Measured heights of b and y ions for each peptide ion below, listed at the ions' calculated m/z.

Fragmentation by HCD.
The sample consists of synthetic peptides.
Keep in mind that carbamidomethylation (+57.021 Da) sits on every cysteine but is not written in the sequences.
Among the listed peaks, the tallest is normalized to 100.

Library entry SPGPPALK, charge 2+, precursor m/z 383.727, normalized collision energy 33
mz:147.113 | rel:36 | ann:y1
mz:185.092 | rel:29 | ann:b2
mz:242.114 | rel:7 | ann:b3
mz:260.197 | rel:21 | ann:y2
mz:263.173 | rel:20 | ann:y5^2+
mz:291.684 | rel:1 | ann:y6^2+
mz:331.234 | rel:5 | ann:y3
mz:339.166 | rel:2 | ann:b4
mz:340.211 | rel:58 | ann:y7^2+
mz:428.287 | rel:36 | ann:y4
mz:507.256 | rel:4 | ann:b6
mz:525.340 | rel:57 | ann:y5
mz:582.361 | rel:100 | ann:y6
mz:620.340 | rel:1 | ann:b7
mz:679.414 | rel:10 | ann:y7

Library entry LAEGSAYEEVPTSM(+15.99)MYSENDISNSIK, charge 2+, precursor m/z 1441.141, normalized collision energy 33
mz:371.193 | rel:37 | ann:b4
mz:548.304 | rel:41 | ann:y5
mz:661.388 | rel:35 | ann:y6
mz:821.368 | rel:57 | ann:b8
mz:950.410 | rel:45 | ann:b9
mz:1106.532 | rel:57 | ann:y10
mz:1832.804 | rel:100 | ann:y16

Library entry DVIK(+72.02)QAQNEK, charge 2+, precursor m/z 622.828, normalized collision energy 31
mz:147.113 | rel:35 | ann:y1
mz:215.103 | rel:100 | ann:b2
mz:276.155 | rel:18 | ann:y2
mz:328.187 | rel:20 | ann:b3
mz:364.203 | rel:8 | ann:b6^2+
mz:390.198 | rel:31 | ann:y3
mz:459.238 | rel:36 | ann:y7^2+
mz:515.780 | rel:25 | ann:y8^2+
mz:518.257 | rel:22 | ann:y4
mz:528.303 | rel:15 | ann:b4
mz:565.314 | rel:1 | ann:y9^2+
mz:589.294 | rel:77 | ann:y5
mz:656.361 | rel:2 | ann:b5
mz:717.353 | rel:86 | ann:y6
mz:727.398 | rel:4 | ann:b6
mz:855.457 | rel:2 | ann:b7
mz:917.469 | rel:97 | ann:y7
mz:969.500 | rel:1 | ann:b8
mz:1030.553 | rel:42 | ann:y8
mz:1098.543 | rel:1 | ann:b9

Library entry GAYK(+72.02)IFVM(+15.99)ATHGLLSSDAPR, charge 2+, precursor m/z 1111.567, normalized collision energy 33
mz:175.119 | rel:66 | ann:y1
mz:343.209 | rel:96 | ann:y3
mz:492.245 | rel:78 | ann:b4
mz:545.268 | rel:32 | ann:y5
mz:632.300 | rel:28 | ann:y6
mz:915.489 | rel:80 | ann:y9
mz:1052.548 | rel:87 | ann:y10
mz:1153.596 | rel:84 | ann:y11
mz:1224.633 | rel:75 | ann:y12
mz:1307.645 | rel:100 | ann:b11
mz:1364.667 | rel:30 | ann:b12
mz:1617.805 | rel:49 | ann:y15

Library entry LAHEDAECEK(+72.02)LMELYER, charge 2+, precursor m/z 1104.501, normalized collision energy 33
mz:175.119 | rel:84 | ann:y1
mz:322.187 | rel:100 | ann:b3
mz:451.230 | rel:47 | ann:b4
mz:566.257 | rel:28 | ann:b5
mz:580.309 | rel:28 | ann:y4
mz:766.337 | rel:34 | ann:b7
mz:840.392 | rel:44 | ann:y6
mz:953.476 | rel:64 | ann:y7
mz:1628.693 | rel:29 | ann:b13

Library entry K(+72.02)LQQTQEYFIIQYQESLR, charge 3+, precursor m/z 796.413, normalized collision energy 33
mz:175.119 | rel:100 | ann:y1
mz:288.203 | rel:13 | ann:y2
mz:314.207 | rel:20 | ann:b2
mz:375.235 | rel:14 | ann:y3
mz:400.219 | rel:12 | ann:b6^2+
mz:442.266 | rel:34 | ann:b3
mz:464.740 | rel:11 | ann:b7^2+
mz:504.278 | rel:16 | ann:y4
mz:632.336 | rel:27 | ann:y5
mz:795.400 | rel:83 | ann:y6
mz:799.431 | rel:17 | ann:b6
mz:923.458 | rel:78 | ann:y7
mz:928.473 | rel:39 | ann:b7
mz:973.486 | rel:11 | ann:y15^2+
mz:1036.542 | rel:42 | ann:y8
mz:1149.626 | rel:25 | ann:y9
mz:1238.605 | rel:13 | ann:b9
mz:1296.695 | rel:29 | ann:y10

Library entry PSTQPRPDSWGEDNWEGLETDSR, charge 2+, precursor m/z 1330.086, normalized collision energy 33
mz:175.119 | rel:19 | ann:y1
mz:262.151 | rel:100 | ann:y2
mz:478.226 | rel:8 | ann:y4
mz:777.374 | rel:22 | ann:y7
mz:879.432 | rel:46 | ann:b8
mz:1206.539 | rel:32 | ann:y10
mz:1321.566 | rel:50 | ann:y11
mz:1453.634 | rel:39 | ann:b13
mz:1780.741 | rel:14 | ann:y15

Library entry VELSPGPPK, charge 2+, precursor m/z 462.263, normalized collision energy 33
mz:147.113 | rel:7 | ann:y1
mz:229.118 | rel:50 | ann:b2
mz:244.166 | rel:9 | ann:y2
mz:248.150 | rel:6 | ann:y5^2+
mz:291.666 | rel:1 | ann:y6^2+
mz:341.218 | rel:42 | ann:y3
mz:342.202 | rel:3 | ann:b3
mz:398.240 | rel:19 | ann:y4
mz:429.234 | rel:1 | ann:b4
mz:495.293 | rel:100 | ann:y5
mz:582.325 | rel:32 | ann:y6
mz:680.361 | rel:1 | ann:b7
mz:695.409 | rel:49 | ann:y7
mz:777.414 | rel:3 | ann:b8
mz:824.451 | rel:30 | ann:y8

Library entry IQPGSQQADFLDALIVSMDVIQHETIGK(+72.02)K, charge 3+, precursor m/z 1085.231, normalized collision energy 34
mz:147.113 | rel:27 | ann:y1
mz:242.150 | rel:93 | ann:b2
mz:339.203 | rel:22 | ann:b3
mz:347.229 | rel:27 | ann:y2
mz:396.224 | rel:5 | ann:b4
mz:404.250 | rel:84 | ann:y3
mz:442.745 | rel:12 | ann:y7^2+
mz:517.334 | rel:28 | ann:y4
mz:563.317 | rel:5 | ann:y9^2+
mz:611.315 | rel:8 | ann:b6
mz:612.851 | rel:7 | ann:y10^2+
mz:618.382 | rel:54 | ann:y5
mz:670.364 | rel:9 | ann:y11^2+
mz:735.885 | rel:6 | ann:y12^2+
mz:739.373 | rel:6 | ann:b7
mz:747.425 | rel:44 | ann:y6
mz:779.401 | rel:22 | ann:y13^2+
mz:810.410 | rel:10 | ann:b8
mz:828.935 | rel:18 | ann:y14^2+
mz:884.484 | rel:92 | ann:y7
mz:885.477 | rel:60 | ann:y15^2+
mz:1012.542 | rel:56 | ann:y8
mz:1035.051 | rel:9 | ann:y18^2+
mz:1091.593 | rel:12 | ann:y19^2+
mz:1125.626 | rel:62 | ann:y9
mz:1222.641 | rel:6 | ann:y21^2+
mz:1224.695 | rel:35 | ann:y10
mz:1339.722 | rel:61 | ann:y11
mz:1371.654 | rel:6 | ann:b13
mz:1470.762 | rel:37 | ann:y12
mz:1506.771 | rel:8 | ann:y27^2+
mz:1557.794 | rel:100 | ann:y13
mz:1656.863 | rel:77 | ann:y14
mz:1769.947 | rel:31 | ann:y15
mz:1883.031 | rel:5 | ann:y16

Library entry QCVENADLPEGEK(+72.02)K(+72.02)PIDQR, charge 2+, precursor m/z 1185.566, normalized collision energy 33
mz:175.119 | rel:14 | ann:y1
mz:303.178 | rel:83 | ann:y2
mz:628.341 | rel:35 | ann:y5
mz:1440.733 | rel:100 | ann:y11
mz:1553.817 | rel:13 | ann:y12

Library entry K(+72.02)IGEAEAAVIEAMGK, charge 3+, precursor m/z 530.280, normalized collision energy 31
mz:147.113 | rel:37 | ann:y1
mz:204.134 | rel:50 | ann:y2
mz:286.158 | rel:3 | ann:b5^2+
mz:314.207 | rel:14 | ann:b2
mz:324.673 | rel:10 | ann:y6^2+
mz:335.175 | rel:23 | ann:y3
mz:386.198 | rel:13 | ann:b7^2+
mz:406.212 | rel:30 | ann:y4
mz:421.716 | rel:4 | ann:b8^2+
mz:471.251 | rel:10 | ann:b9^2+
mz:500.271 | rel:15 | ann:b4
mz:535.254 | rel:73 | ann:y5
mz:545.284 | rel:6 | ann:y11^2+
mz:571.309 | rel:17 | ann:b5
mz:648.339 | rel:100 | ann:y6
mz:747.407 | rel:45 | ann:y7
mz:771.388 | rel:28 | ann:b7
mz:818.444 | rel:31 | ann:y8
mz:842.425 | rel:10 | ann:b8
mz:889.481 | rel:24 | ann:y9
mz:941.494 | rel:4 | ann:b9
mz:1018.524 | rel:2 | ann:y10
mz:1254.658 | rel:3 | ann:b12

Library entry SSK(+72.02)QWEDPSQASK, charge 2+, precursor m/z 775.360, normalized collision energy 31
mz:147.113 | rel:49 | ann:y1
mz:175.071 | rel:2 | ann:b2
mz:234.145 | rel:10 | ann:y2
mz:305.182 | rel:15 | ann:y3
mz:375.187 | rel:23 | ann:b3
mz:433.241 | rel:1 | ann:y4
mz:503.246 | rel:28 | ann:b4
mz:520.273 | rel:8 | ann:y5
mz:617.325 | rel:100 | ann:y6
mz:623.273 | rel:12 | ann:b10^2+
mz:658.791 | rel:5 | ann:b11^2+
mz:688.328 | rel:23 | ann:y11^2+
mz:689.325 | rel:2 | ann:b5
mz:702.307 | rel:6 | ann:b12^2+
mz:731.844 | rel:3 | ann:y12^2+
mz:732.352 | rel:44 | ann:y7
mz:818.368 | rel:8 | ann:b6
mz:861.395 | rel:29 | ann:y8
mz:1030.448 | rel:1 | ann:b8
mz:1047.474 | rel:79 | ann:y9
mz:1175.533 | rel:19 | ann:y10

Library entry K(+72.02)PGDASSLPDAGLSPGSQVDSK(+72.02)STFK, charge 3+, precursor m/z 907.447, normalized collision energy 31
mz:147.113 | rel:64 | ann:y1
mz:294.181 | rel:14 | ann:y2
mz:298.176 | rel:31 | ann:b2
mz:358.167 | rel:27 | ann:b7^2+
mz:385.208 | rel:20 | ann:y6^2+
mz:395.229 | rel:9 | ann:y3
mz:470.225 | rel:6 | ann:b4
mz:482.261 | rel:34 | ann:y4
mz:492.256 | rel:2 | ann:y8^2+
mz:520.748 | rel:7 | ann:b10^2+
mz:541.262 | rel:24 | ann:b5
mz:556.267 | rel:5 | ann:b11^2+
mz:584.778 | rel:16 | ann:b12^2+
mz:641.320 | rel:8 | ann:b13^2+
mz:676.838 | rel:100 | ann:y12^2+
mz:684.836 | rel:17 | ann:b14^2+
mz:720.354 | rel:19 | ann:y13^2+
mz:769.409 | rel:24 | ann:y6
mz:805.407 | rel:4 | ann:y15^2+
mz:828.410 | rel:48 | ann:b8
mz:884.436 | rel:33 | ann:y7
mz:946.965 | rel:4 | ann:y18^2+
mz:983.504 | rel:38 | ann:y8
mz:1019.982 | rel:8 | ann:b21^2+
mz:1040.490 | rel:47 | ann:b10
mz:1111.563 | rel:7 | ann:y9
mz:1126.058 | rel:16 | ann:y22^2+
mz:1163.556 | rel:16 | ann:b23^2+
mz:1168.548 | rel:26 | ann:b12
mz:1183.572 | rel:21 | ann:y23^2+
mz:1198.595 | rel:13 | ann:y10
mz:1255.616 | rel:18 | ann:y11
mz:1281.632 | rel:11 | ann:b13
mz:1287.614 | rel:6 | ann:b25^2+
mz:1352.669 | rel:91 | ann:y12
mz:1368.664 | rel:9 | ann:b14
mz:1439.701 | rel:4 | ann:y13

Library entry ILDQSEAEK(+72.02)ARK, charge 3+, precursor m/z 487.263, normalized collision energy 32
mz:147.113 | rel:98 | ann:y1
mz:227.175 | rel:72 | ann:b2
mz:287.687 | rel:5 | ann:y4^2+
mz:303.214 | rel:3 | ann:y2
mz:342.202 | rel:12 | ann:b3
mz:352.208 | rel:3 | ann:y5^2+
mz:470.261 | rel:57 | ann:b4
mz:495.764 | rel:18 | ann:y8^2+
mz:557.293 | rel:2 | ann:b5
mz:559.794 | rel:19 | ann:y9^2+
mz:574.367 | rel:13 | ann:y4
mz:617.307 | rel:100 | ann:y10^2+
mz:657.338 | rel:5 | ann:b11^2+
mz:673.849 | rel:66 | ann:y11^2+
mz:703.410 | rel:18 | ann:y5
mz:774.447 | rel:21 | ann:y6
mz:903.489 | rel:12 | ann:y7
mz:990.521 | rel:28 | ann:y8
mz:1118.580 | rel:2 | ann:y9